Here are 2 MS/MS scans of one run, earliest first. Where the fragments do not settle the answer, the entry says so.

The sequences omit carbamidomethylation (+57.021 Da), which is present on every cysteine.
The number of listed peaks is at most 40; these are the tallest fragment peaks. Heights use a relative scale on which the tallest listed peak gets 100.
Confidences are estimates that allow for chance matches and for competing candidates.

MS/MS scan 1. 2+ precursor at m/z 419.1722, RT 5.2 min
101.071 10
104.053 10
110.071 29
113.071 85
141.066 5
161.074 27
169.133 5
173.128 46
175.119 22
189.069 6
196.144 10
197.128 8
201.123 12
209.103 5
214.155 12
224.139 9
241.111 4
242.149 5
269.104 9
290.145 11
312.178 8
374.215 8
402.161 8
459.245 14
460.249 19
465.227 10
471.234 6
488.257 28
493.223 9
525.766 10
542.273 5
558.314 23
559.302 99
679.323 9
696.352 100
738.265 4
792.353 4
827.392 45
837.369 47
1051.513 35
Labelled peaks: none made
Call: none found

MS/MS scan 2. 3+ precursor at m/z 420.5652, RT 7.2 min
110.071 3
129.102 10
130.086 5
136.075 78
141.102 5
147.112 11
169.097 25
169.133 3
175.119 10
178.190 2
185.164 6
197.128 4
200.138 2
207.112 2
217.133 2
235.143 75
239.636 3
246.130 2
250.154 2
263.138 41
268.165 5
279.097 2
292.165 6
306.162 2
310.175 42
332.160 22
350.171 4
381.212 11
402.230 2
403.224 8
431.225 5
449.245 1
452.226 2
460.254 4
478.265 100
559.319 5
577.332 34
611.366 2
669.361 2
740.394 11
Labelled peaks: none made
Call: none found

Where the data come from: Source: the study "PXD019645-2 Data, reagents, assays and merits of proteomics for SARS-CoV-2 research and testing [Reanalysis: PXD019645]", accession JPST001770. The study provides deep-scale proteomes of cell lines used in SARS-CoV-2 research (Calu-3, Caco-2, ACE2-transfected A549 and Vero E6) and follows proteome changes in Vero E6 cells on viral infection. It also builds spectral libraries for DIA and PRM assays of SARS-CoV-2 proteins. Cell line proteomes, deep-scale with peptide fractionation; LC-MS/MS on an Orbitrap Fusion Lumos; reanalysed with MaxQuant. Digestion was done with trypsin. Data were collected on Orbitrap Fusion Lumos.